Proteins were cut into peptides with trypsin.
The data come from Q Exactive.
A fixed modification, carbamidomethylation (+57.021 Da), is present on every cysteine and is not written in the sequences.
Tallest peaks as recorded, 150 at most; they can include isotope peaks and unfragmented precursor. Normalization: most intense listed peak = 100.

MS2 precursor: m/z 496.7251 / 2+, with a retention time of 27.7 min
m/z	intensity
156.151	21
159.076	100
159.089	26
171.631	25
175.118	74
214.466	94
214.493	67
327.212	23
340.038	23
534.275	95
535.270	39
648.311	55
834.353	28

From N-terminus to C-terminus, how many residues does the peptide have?
9 residues long.

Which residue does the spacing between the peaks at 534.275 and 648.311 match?
Here the gap is 114.036, a match for asparagine (N) with its residue mass of 114.043.

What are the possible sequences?
TGADNPFDR
Chance of being right: 99%

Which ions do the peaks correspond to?
y1+ = 175.118, y4+ = 534.275, y5+ = 648.311, b2+ = 159.076